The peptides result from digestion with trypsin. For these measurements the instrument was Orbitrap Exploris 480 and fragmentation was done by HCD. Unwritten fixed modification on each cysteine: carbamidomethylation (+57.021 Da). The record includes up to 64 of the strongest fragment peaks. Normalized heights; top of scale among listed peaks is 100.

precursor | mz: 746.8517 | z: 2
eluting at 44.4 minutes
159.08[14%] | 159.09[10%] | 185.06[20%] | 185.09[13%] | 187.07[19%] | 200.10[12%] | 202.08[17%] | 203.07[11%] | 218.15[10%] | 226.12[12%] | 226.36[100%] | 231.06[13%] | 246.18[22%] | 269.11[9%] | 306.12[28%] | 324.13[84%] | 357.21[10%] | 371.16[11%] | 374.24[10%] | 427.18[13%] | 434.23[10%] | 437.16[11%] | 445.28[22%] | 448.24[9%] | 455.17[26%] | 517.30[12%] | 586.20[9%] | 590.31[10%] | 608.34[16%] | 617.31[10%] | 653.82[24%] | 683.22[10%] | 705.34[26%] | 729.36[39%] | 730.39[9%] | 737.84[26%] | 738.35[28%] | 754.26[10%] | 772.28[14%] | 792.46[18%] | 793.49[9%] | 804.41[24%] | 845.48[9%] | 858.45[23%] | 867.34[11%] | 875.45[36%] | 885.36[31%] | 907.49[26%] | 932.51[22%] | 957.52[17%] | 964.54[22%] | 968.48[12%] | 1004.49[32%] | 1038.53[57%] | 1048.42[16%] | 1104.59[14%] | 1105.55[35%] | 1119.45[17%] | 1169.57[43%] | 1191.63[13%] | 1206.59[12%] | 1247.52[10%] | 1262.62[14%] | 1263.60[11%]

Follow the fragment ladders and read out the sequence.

Precursor: m/z 746.8517; charge: 2+; neutral mass: 1491.689 Da.

The y series goes from the C-terminus, and its starting value is water plus a proton (19.018):
y2 246.18: +227.16 = a gap, perhaps K + V
y3 374.24: +128.06 = Q
y4 445.28: +71.04 = A
y5 608.34: +163.06 = Y
y7 792.46: +184.12 = a gap, perhaps A + L/I
y8 907.49: +115.03 = D
y9 1038.53: +131.04 = M
y10 1169.57: +131.04 = M
The whole peptide (MH+) lies 323.13 above the last y ion, matching a gap, perhaps H + W

The b series is read from the N-terminus and starts from a proton (1.007):
b(n) 187.07: +186.06 = a gap, perhaps W, or A + D, or E + G
b(n) 324.13: +137.06 = H
b(n) 455.17: +131.04 = M
b(n) 772.28: +317.11 = a gap, perhaps M + W
b(n) 885.36: +113.08 = L/I
b(n) 1048.42: +163.06 = Y
b(n) 1119.45: +71.03 = A
b(n) 1247.52: +128.07 = Q
Step from the last b ion to MH+ less water: 227.17 = a gap, perhaps K + V

The complement of y 792.46 lies 71.04 from b 772.28: A

From these steps alone: (186.06 Da)HMMDALYAQ(227.16 Da). I and L are not distinguished.

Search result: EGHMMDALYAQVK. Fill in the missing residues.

186.06 = EG (calculated 186.064)
227.16 = VK (calculated 227.163)
Peptide mass: 1491.685 Da (calculated).

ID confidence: 99%
Identified fragments:
324.13  b3
1038.53  y9
1169.57  y10
885.36  b8
306.12  b3-H2O
738.35  prec-H2O^2+ isotope
737.84  prec-H2O^2+
907.49  y8
455.17  b4
653.82  y11^2+
445.28  y4
246.18  y2
187.07  b2
792.46  y7
1119.45  b10
1048.42  b9
608.34  y5
159.08  a2
772.28  b7
427.18  a4
200.10  internal AQ
437.16  b4-H2O
374.24  y3
754.26  b7-H2O
1247.52  b11
357.21  y3-NH3
269.11  internal HM